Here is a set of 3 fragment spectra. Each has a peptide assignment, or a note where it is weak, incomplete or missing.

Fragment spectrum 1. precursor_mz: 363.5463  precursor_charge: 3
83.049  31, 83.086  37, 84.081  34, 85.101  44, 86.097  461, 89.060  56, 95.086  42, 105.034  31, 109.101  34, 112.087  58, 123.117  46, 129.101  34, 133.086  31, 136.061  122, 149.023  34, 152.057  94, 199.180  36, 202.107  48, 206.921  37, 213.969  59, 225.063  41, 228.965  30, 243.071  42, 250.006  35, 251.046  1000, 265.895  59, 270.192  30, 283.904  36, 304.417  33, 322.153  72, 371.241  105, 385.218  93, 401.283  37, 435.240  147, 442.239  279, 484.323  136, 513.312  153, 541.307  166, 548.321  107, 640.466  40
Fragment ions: 322.153 [y2] | 435.240 [y3] | 548.321 [y4] | 270.192 [b2] | 385.218 [b3] | 442.239 [b4] | 541.307 [b5] | 371.241 [y3-CH4SO] | 484.323 [y4-CH4SO] | 513.312 [a5] | 86.097 [Imm-L/I] | 112.087 [Imm-R-NH3]
Proposed sequence: RIDGVLIRM[Oxidation] (99%)
Elemental formula: C46H85N15O13S | Calculated mass: 1087.6172 Da | Precursor mass error: -0.1 ppm | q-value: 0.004 | Species: Homo sapiens

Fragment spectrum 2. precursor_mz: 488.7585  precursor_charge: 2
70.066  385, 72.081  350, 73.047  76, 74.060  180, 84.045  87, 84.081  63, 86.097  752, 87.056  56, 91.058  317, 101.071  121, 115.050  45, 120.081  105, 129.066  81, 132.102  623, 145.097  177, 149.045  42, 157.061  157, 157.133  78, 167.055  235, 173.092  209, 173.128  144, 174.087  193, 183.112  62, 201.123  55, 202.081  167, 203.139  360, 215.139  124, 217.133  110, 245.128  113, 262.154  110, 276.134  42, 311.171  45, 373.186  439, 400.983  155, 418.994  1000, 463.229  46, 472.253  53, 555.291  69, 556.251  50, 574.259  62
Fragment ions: 132.102 [y1] | 203.139 [y2] | 202.081 [b2] | 574.259 [b5] | 556.251 [b5-H2O] | 87.056 [a1] | 174.087 [a2] | 145.097 [internal-TA-CO] | 173.092 [internal-TA] | 173.128 [internal-VT-CO] | 183.112 [internal-VT-H2O] | 201.123 [internal-VT] | 217.133 [internal-PF-CO] | 245.128 [internal-PF] | 276.134 [internal-FQ] | 373.186 [internal-PFQ] | 472.253 [internal-PFQV] | 70.066 [Imm-P] | 72.081 [Imm-V] | 74.060 [Imm-T] | 84.045 [Imm-Q-NH3] | 86.097 [Imm-L/I] | 101.071 [Imm-Q] | 120.081 [Imm-F]
Proposed sequence: NSPFQVTAL (70%)

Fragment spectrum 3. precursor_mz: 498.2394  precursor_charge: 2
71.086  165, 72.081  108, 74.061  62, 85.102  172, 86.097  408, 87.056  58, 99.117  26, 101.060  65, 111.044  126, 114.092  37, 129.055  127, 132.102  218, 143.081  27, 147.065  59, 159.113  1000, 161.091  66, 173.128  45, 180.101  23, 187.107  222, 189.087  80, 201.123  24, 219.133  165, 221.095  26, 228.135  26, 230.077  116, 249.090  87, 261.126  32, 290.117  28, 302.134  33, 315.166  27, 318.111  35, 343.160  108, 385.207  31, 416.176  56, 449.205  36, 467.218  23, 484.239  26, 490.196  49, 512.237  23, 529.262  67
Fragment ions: 132.102 [y1] | 219.133 [y2] | 467.218 [y4] | 187.107 [b2] | 302.134 [b3] | 416.176 [b4] | 529.262 [b5] | 114.092 [y1-H2O] | 201.123 [y2-H2O] | 449.205 [y4-H2O] | 512.237 [b5-NH3] | 159.113 [a2] | 161.091 [internal-TS-CO] | 189.087 [internal-TS] | 221.095 [internal-M[Oxidation]T-CO] | 228.135 [internal-NI] | 230.077 [internal-DN] | 249.090 [internal-M[Oxidation]T] | 261.126 [internal-IM[Oxidation]] | 343.160 [internal-DNI] | 490.196 [internal-DNIM[Oxidation]] | 72.081 [Imm-V] | 74.061 [Imm-T] | 86.097 [Imm-L/I] | 87.056 [Imm-N]
Proposed sequence: SVDNIM[Oxidation]TSL (95%)
Elemental formula: C40H70N10O17S | Calculated mass: 994.4641 Da | Precursor mass error: +0.1 ppm | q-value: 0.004 | Species: Homo sapiens

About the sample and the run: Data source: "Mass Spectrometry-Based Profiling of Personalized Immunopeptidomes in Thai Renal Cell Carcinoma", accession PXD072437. Species sampled: Homo sapiens. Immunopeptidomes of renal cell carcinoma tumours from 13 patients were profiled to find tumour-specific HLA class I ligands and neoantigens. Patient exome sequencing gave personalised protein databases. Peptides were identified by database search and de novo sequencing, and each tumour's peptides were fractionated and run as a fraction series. Recorded for this sample: material: kidney tumour tissue; clinical group: renal cell carcinoma; extract: HLA class I immunopeptides (W6/32 immunoprecipitation); fraction: 5. Digestion: none; peptides measured without protease treatment. MS used: Q Exactive HF.